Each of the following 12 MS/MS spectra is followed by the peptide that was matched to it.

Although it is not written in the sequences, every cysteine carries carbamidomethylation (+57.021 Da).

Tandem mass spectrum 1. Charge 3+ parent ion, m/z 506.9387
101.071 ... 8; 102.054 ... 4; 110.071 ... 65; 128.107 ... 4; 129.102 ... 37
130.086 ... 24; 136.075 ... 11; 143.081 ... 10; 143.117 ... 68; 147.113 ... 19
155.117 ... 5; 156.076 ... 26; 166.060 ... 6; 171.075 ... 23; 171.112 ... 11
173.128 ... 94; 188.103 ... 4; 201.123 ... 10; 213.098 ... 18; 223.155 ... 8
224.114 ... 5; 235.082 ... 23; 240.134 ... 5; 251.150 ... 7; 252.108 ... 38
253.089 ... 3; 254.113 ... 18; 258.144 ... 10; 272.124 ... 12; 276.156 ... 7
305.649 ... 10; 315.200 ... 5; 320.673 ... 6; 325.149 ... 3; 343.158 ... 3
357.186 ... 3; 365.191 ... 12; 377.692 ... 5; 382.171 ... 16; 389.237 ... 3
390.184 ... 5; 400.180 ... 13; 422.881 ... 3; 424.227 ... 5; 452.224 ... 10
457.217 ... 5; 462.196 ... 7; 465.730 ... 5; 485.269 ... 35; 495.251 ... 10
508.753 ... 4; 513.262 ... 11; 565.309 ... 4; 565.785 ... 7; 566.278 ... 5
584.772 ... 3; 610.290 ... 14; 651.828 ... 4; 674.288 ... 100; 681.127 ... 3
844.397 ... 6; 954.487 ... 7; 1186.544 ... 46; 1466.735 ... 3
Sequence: TVNHILSNHNIEK (99%)
Peaks accounted for: 102.054 is Imm-E | 110.071 is Imm-H | 129.102 is y1-H2O | 130.086 is y1-NH3 | 147.113 is y1 | 173.128 is a2 | 201.123 is b2 | 258.144 is y2-H2O | 276.156 is y2 | 320.673 is y5^2 | 365.191 is internal NHI | 377.692 is y6^2 | 389.237 is y3 | 424.227 is a4 | 452.224 is b4 | 485.269 is y4-H2O | 565.309 is b5 | 565.785 is b10^2 | 954.487 is y8

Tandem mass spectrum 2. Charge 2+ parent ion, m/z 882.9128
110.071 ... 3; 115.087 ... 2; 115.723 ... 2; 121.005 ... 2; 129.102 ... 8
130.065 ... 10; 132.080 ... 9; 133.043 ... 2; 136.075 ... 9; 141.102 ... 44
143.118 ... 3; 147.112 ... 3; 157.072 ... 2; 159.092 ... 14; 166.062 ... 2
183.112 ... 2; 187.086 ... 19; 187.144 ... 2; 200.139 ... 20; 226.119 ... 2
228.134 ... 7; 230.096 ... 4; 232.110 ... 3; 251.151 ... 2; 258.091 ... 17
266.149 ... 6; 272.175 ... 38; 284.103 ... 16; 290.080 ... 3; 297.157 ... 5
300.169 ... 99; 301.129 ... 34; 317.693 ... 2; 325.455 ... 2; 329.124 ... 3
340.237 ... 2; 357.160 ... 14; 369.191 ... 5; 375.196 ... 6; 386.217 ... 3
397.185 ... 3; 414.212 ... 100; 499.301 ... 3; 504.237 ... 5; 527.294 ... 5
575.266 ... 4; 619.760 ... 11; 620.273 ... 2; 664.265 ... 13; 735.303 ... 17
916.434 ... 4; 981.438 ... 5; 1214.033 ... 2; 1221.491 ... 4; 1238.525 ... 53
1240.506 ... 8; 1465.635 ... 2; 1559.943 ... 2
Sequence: LWNLPAVFCCENNK (99%)
Peaks accounted for: 129.102 is y1-H2O | 133.043 is Imm-C(cam) | 147.112 is y1 | 159.092 is Imm-W | 200.139 is internal NL-CO | 228.134 is internal NL | 272.175 is a2 | 290.080 is internal CE | 300.169 is b2 | 301.129 is internal WN | 375.196 is y3 | 386.217 is a3 | 397.185 is b3-NH3 | 414.212 is b3 | 499.301 is a4 | 504.237 is y4 | 527.294 is b4 | 619.760 is y10^2 | 664.265 is y5 | 1221.491 is y10-NH3 | 1238.525 is y10 | 1465.635 is y12

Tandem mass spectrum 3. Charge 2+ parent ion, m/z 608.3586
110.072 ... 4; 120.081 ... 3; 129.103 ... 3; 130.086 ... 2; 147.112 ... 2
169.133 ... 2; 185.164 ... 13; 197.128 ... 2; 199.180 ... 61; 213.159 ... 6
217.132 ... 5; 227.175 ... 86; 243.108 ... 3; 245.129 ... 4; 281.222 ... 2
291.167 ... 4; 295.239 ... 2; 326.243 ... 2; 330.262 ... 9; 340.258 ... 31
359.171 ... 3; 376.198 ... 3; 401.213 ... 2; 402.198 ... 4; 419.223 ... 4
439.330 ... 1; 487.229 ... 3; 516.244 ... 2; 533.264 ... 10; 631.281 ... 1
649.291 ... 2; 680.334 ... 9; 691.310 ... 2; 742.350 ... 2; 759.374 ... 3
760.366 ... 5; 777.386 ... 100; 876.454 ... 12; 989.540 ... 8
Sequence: LILVPFNQGSK (99%)
Peaks accounted for: 120.081 is Imm-F | 129.103 is y1-H2O | 130.086 is y1-NH3 | 147.112 is y1 | 169.133 is internal VP-CO | 185.164 is internal LV-CO | 197.128 is internal VP | 199.180 is a2 | 213.159 is internal LV | 217.132 is internal PF-CO | 227.175 is b2 | 243.108 is internal NQ | 245.129 is internal PF | 291.167 is y3 | 326.243 is internal ILV | 340.258 is b3 | 359.171 is internal PFN | 401.213 is y4-H2O | 402.198 is y4-NH3 | 419.223 is y4 | 439.330 is b4 | 487.229 is internal PFNQ | 516.244 is y5-NH3 | 533.264 is y5 | 631.281 is internal PFNQGS | 680.334 is y6 | 759.374 is y7-H2O | 760.366 is y7-NH3 | 777.386 is y7 | 876.454 is y8 | 989.540 is y9

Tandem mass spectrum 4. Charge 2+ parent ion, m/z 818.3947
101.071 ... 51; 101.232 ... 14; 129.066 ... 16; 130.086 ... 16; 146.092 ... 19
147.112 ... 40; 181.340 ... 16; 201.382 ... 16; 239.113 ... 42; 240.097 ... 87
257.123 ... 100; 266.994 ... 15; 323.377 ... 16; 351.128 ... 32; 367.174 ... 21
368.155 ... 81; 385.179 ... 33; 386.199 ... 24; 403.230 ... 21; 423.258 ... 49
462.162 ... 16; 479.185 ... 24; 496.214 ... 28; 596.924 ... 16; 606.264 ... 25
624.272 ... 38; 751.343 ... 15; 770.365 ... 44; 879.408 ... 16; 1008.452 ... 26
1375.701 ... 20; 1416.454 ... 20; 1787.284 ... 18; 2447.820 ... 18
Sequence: [Gln->pyro-Glu]-QQQQQQQQQQQPK (99%)
Peaks accounted for: 101.071 is Imm-Q | 130.086 is y1-NH3 | 147.112 is y1 | 240.097 is b2 | 351.128 is b3-NH3 | 368.155 is b3 | 385.179 is internal QQQ | 479.185 is b4-NH3 | 496.214 is b4 | 606.264 is b5-H2O | 624.272 is b5 | 1008.452 is b8

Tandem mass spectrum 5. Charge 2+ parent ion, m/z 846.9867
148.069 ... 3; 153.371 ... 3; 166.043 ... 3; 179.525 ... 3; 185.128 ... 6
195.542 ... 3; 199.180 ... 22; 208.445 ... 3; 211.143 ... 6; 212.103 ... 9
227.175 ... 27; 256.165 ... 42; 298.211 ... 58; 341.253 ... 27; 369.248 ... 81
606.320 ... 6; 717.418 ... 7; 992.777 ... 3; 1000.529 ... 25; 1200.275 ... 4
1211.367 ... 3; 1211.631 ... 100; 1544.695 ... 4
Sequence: IIAAIPNPADVVAVSSR (90%)
Peaks accounted for: 185.128 is internal IA | 199.180 is a2 | 211.143 is internal IP | 212.103 is internal PN | 227.175 is b2 | 256.165 is internal IAA | 298.211 is b3 | 341.253 is a4 | 369.248 is b4 | 606.320 is y12^2 | 717.418 is y7 | 1000.529 is y10 | 1211.631 is y12

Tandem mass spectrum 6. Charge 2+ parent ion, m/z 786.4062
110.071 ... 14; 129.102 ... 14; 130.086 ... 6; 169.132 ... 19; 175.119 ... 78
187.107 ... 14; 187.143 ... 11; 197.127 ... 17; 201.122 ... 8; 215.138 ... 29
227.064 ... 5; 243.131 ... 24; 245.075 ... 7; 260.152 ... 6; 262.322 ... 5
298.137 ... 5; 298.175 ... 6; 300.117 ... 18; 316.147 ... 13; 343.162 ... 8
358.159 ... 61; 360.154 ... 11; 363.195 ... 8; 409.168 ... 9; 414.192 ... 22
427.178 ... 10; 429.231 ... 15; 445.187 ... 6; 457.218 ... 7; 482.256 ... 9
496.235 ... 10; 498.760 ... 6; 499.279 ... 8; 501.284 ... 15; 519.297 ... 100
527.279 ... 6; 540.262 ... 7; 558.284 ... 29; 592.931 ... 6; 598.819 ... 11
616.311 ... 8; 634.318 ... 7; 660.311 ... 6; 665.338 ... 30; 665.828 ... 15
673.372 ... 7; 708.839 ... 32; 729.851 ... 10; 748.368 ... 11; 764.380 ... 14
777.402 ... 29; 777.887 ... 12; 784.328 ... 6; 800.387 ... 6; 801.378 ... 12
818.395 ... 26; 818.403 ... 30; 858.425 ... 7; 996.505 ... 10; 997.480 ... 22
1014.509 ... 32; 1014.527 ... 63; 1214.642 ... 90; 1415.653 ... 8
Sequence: IEDVTPVPSDSTRR (99%)
Peaks accounted for: 169.132 is internal PV-CO | 175.119 is y1 | 197.127 is internal PV | 201.122 is internal VT | 215.138 is a2 | 227.064 is internal ED-H2O | 243.131 is b2 | 245.075 is internal ED | 298.137 is internal DVT-H2O | 298.175 is internal VTP | 300.117 is internal PSD | 316.147 is internal DVT | 358.159 is b3 | 429.231 is a4 | 445.187 is internal EDVT | 457.218 is b4 | 496.235 is internal PVPSD | 498.760 is y9-H2O^2 | 501.284 is y4-H2O | 519.297 is y4 | 540.262 is b5-H2O | 558.284 is b5 | 598.819 is y11-H2O^2 | 616.311 is y5-H2O | 634.318 is y5 | 665.338 is y12^2 | 729.851 is y13^2 | 777.402 is precursor-H2O^2 | 777.887 is precursor-NH3^2 | 800.387 is y7-H2O | 801.378 is y7-NH3 | 818.403 is y7 | 996.505 is y9-H2O | 1014.527 is y9 | 1214.642 is y11

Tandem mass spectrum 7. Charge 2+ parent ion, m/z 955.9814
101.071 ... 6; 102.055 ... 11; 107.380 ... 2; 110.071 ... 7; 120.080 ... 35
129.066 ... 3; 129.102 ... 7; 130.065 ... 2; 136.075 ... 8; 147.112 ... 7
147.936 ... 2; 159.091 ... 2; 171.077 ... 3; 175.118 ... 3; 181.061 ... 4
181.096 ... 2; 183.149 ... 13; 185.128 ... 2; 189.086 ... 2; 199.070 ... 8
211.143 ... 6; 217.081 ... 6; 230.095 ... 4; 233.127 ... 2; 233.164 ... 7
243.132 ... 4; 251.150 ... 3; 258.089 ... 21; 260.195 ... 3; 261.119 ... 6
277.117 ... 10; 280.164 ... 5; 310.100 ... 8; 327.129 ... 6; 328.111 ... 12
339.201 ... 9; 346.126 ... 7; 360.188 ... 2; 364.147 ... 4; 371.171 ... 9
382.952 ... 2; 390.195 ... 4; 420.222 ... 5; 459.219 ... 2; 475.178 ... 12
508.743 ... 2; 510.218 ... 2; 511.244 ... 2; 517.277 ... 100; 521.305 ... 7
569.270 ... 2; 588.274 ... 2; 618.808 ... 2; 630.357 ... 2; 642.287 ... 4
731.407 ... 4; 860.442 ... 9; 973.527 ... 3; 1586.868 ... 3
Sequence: ESEFLFNAIETIPCIK (99%)
Peaks accounted for: 102.055 is a1 | 120.080 is Imm-F | 129.102 is y1-H2O | 147.112 is y1 | 183.149 is internal IP-CO | 185.128 is internal AI | 189.086 is a2 | 199.070 is b2-H2O | 211.143 is internal IP | 217.081 is b2 | 230.095 is internal PC-CO | 243.132 is internal IE | 258.089 is internal PC | 260.195 is y2 | 277.117 is internal EF | 328.111 is b3-H2O | 346.126 is b3 | 364.147 is internal SEF | 371.171 is internal IPC | 420.222 is y3 | 475.178 is b4-H2O | 517.277 is y4 | 588.274 is b5-H2O | 630.357 is y5 | 731.407 is y6 | 860.442 is y7 | 973.527 is y8

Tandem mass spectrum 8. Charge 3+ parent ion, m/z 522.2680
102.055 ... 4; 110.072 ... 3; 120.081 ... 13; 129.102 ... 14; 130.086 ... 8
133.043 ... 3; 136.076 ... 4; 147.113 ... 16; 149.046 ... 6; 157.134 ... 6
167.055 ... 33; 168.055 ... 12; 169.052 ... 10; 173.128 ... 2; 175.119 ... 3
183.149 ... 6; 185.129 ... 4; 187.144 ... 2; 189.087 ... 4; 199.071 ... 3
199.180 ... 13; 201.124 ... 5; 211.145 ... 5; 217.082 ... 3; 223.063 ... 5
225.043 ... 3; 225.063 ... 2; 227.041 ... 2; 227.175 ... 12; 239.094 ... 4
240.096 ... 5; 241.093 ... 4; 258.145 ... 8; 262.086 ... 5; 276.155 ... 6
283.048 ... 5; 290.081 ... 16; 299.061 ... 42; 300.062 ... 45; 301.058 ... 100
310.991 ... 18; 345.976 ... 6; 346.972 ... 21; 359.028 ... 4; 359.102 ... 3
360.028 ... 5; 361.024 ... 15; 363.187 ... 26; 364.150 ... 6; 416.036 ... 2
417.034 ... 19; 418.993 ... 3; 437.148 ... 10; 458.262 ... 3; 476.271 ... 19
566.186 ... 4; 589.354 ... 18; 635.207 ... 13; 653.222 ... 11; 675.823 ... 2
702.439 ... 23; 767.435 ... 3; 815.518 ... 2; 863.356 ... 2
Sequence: CEFESPLLLLSEK (99%)
Peaks accounted for: 102.055 is Imm-E | 120.081 is Imm-F | 129.102 is y1-H2O | 130.086 is y1-NH3 | 133.043 is a1 | 147.113 is y1 | 258.145 is y2-H2O | 262.086 is a2 | 276.155 is y2 | 290.081 is b2 | 363.187 is y3 | 364.150 is internal FES | 437.148 is b3 | 458.262 is y4-H2O | 476.271 is y4 | 566.186 is b4 | 589.354 is y5 | 635.207 is b5-H2O | 653.222 is b5 | 702.439 is y6 | 815.518 is y7 | 863.356 is b7

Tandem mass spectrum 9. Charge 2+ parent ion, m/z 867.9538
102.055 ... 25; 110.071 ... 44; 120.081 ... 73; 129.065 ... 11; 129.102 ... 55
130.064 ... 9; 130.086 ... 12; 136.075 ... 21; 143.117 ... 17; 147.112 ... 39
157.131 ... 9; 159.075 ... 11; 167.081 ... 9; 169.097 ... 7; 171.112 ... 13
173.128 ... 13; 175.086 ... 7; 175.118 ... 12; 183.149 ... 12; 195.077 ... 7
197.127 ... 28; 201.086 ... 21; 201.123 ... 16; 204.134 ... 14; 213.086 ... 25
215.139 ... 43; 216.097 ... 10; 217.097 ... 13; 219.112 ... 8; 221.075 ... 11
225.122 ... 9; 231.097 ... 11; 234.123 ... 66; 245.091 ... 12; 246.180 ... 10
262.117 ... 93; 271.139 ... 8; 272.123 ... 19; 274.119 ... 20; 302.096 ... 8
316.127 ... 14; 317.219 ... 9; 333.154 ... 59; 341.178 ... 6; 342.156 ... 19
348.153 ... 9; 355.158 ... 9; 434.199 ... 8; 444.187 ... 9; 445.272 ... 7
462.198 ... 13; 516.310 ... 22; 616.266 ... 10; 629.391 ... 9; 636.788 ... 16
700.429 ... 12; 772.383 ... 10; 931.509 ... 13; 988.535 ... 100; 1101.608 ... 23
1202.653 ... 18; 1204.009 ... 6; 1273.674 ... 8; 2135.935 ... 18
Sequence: NFAEATLGSGSALAQAVK (99%)
Peaks accounted for: 102.055 is Imm-E | 120.081 is Imm-F | 129.102 is y1-H2O | 130.086 is y1-NH3 | 143.117 is internal LG-CO | 147.112 is y1 | 159.075 is internal SA | 171.112 is internal LG | 197.127 is internal TL-H2O | 201.086 is internal AE | 215.139 is internal TL | 216.097 is internal GSA | 219.112 is internal FA | 234.123 is a2 | 245.091 is b2-NH3 | 246.180 is y2 | 262.117 is b2 | 271.139 is internal AQA | 272.123 is internal AEA | 316.127 is b3-NH3 | 317.219 is y3 | 333.154 is b3 | 348.153 is internal FAE | 434.199 is a4 | 444.187 is b4-H2O | 445.272 is y4 | 462.198 is b4 | 516.310 is y5 | 616.266 is b6-H2O | 629.391 is y6 | 700.429 is y7 | 931.509 is y10 | 988.535 is y11 | 1101.608 is y12 | 1202.653 is y13

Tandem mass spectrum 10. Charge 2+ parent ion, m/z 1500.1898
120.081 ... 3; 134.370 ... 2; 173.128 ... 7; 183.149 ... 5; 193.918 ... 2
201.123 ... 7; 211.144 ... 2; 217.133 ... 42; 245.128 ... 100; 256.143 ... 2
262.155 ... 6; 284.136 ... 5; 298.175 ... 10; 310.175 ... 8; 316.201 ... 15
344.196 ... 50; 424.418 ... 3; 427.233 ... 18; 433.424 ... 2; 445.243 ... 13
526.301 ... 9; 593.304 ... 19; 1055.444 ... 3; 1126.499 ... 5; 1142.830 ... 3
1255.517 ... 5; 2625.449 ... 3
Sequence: TVPFVPISGWNGDNM[Oxidation]IEASTNCPWYK (90%)
Peaks accounted for: 120.081 is Imm-F | 173.128 is a2 | 201.123 is b2 | 298.175 is b3 | 310.175 is y2 | 344.196 is internal VPF | 427.233 is b4-H2O | 445.243 is b4 | 526.301 is b5-H2O | 593.304 is y4 | 1055.444 is y8 | 1126.499 is y9 | 1255.517 is y10

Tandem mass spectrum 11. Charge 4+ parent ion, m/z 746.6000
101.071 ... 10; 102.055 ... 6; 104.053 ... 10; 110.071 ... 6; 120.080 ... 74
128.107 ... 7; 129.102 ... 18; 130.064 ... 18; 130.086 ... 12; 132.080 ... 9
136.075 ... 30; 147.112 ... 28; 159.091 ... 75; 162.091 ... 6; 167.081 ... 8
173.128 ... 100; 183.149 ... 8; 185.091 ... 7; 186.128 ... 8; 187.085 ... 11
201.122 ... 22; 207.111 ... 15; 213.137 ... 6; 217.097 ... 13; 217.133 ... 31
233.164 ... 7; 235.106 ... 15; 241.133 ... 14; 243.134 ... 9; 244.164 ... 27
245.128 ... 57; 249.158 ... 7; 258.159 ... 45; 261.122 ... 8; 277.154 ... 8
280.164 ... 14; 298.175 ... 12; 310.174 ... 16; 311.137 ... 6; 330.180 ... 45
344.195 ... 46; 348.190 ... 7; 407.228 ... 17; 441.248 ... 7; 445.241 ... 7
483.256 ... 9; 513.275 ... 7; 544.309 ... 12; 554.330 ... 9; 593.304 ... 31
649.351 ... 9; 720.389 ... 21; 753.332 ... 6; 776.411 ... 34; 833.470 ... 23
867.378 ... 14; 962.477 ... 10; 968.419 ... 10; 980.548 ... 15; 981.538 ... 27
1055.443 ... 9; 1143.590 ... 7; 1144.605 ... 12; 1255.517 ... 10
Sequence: TVPFVPISGWNGDNMIEASTNCPWYK (90%)
Peaks accounted for: 102.055 is Imm-E | 104.053 is Imm-M | 120.080 is Imm-F | 129.102 is y1-H2O | 130.086 is y1-NH3 | 136.075 is Imm-Y | 147.112 is y1 | 159.091 is Imm-W | 173.128 is a2 | 201.122 is b2 | 217.133 is internal PF-CO | 243.134 is internal IE | 245.128 is internal PF | 280.164 is b3-H2O | 298.175 is b3 | 310.174 is y2 | 344.195 is internal VPF | 441.248 is internal PFVP | 445.241 is b4 | 544.309 is b5 | 554.330 is internal PFVPI | 593.304 is y4 | 753.332 is y5 | 867.378 is y6 | 968.419 is y7 | 1055.443 is y8 | 1255.517 is y10

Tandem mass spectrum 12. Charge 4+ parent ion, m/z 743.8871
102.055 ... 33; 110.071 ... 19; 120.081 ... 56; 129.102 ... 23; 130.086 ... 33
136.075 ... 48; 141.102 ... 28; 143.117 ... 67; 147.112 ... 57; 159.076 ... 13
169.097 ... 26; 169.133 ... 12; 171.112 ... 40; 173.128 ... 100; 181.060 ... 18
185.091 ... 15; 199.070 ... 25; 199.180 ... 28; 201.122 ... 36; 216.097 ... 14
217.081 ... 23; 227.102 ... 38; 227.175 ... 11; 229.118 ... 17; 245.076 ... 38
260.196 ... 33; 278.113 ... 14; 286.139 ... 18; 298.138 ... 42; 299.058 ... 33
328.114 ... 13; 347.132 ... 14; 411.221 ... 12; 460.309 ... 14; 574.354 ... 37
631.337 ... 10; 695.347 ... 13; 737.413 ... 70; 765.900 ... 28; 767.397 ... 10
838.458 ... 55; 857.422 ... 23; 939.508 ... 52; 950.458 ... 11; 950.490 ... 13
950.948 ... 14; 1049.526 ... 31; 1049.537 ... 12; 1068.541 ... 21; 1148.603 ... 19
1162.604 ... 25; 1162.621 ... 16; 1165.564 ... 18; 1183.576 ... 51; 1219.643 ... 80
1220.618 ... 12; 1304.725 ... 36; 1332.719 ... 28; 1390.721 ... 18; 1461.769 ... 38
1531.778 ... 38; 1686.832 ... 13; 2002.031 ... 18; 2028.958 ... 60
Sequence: APEALFHPSVLGLESAGIDETTYNSILK (98%)
Peaks accounted for: 102.055 is Imm-E | 110.071 is Imm-H | 120.081 is Imm-F | 129.102 is y1-H2O | 130.086 is y1-NH3 | 136.075 is Imm-Y | 141.102 is a2 | 143.117 is internal LG-CO | 147.112 is y1 | 159.076 is internal SA | 169.097 is b2 | 171.112 is internal LG | 173.128 is internal SI-CO | 185.091 is internal PS | 199.070 is internal ES-H2O | 199.180 is internal IL-CO | 201.122 is internal SI | 216.097 is internal SAG | 217.081 is internal ES | 227.102 is internal PE | 227.175 is internal IL | 229.118 is internal ID | 245.076 is internal DE | 260.196 is y2 | 278.113 is internal YN | 286.139 is internal GID | 298.138 is b3 | 411.221 is y7-NH3^2 | 460.309 is y4 | 574.354 is y5 | 695.347 is internal PEALFH | 737.413 is y6 | 765.900 is b15-H2O^2 | 838.458 is y7 | 939.508 is y8 | 950.458 is b9 | 1049.537 is b10 | 1068.541 is y9 | 1162.621 is b11 | 1165.564 is y10-H2O | 1183.576 is y10 | 1219.643 is b12 | 1304.725 is a13 | 1332.719 is b13 | 1461.769 is b14

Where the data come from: The sample was sourced from Saccharomycopsis capsularis. The study asks whether the conserved tRNA-Leu(CAG) gene in Saccharomycopsis yeasts contributes to translation of CUG codons as leucine, particularly in sporulation genes. This dataset holds proteomic peak lists from wild-type S. capsularis grown under sporulation conditions, used to detect the amino acid at CUG codon sites. Cells from YM agar (25 °C, 24 days) lysed and digested with LysC/trypsin using Preomics iST kit, with or without iST fractionation; C18 nanoLC, 60 or 180 min gradient, Q Exactive DDA top-12 HCD. Digestion was done with trypsin. Data were collected on Q Exactive. The peak lists were processed by MaxQuant, which moves fragments of known charge to their 1+ m/z.